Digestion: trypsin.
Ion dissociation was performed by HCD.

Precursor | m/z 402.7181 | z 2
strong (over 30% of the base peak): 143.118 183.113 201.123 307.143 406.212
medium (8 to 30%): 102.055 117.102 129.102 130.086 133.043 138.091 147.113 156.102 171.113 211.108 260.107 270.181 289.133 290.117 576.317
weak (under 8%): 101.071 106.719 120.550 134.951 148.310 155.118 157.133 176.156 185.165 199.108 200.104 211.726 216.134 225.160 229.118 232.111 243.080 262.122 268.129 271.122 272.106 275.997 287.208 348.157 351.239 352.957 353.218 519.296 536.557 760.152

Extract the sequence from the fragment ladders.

Neutral mass 803.422 Da (precursor m/z 402.7181, 2+).

With water plus a proton (19.018) as the starting point, the y ladder from the C-terminus reads:
y1 147.113: +128.095 = K
y2 307.143: +160.030 = C(+57.02)
y3 406.212: +99.069 = V
y4 519.296: +113.084 = L/I
y5 576.317: +57.021 = G
From the last y ion up to MH+: 228.11 = perhaps D + L/I, or E + V, or M + P (order unknown)

Result: <228.11>GLVC[+57.0215]K, incomplete where a mass is shown. Leu and Ile weigh the same, so both are written L.

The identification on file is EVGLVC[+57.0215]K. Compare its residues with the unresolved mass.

228.11 = EV (calculated 228.111)
Peptide mass: 803.421 Da (calculated).

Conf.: 99%
Fragment matches:
m/z 147.113: y1
m/z 307.143: y2
m/z 406.212: y3
m/z 519.296: y4
m/z 576.317: y5
m/z 229.118: b2
m/z 129.102: y1-H2O
m/z 130.086: y1-NH3
m/z 289.133: y2-H2O
m/z 290.117: y2-NH3
m/z 211.108: b2-H2O
m/z 268.129: b3-H2O
m/z 102.055: a1
m/z 201.123: a2
m/z 143.118: internal GL-CO
m/z 171.113: internal GL
m/z 232.111: internal VC[+57.0215]-CO
m/z 260.107: internal VC[+57.0215]
m/z 270.181: internal VGL
m/z 133.043: immonium C(cam)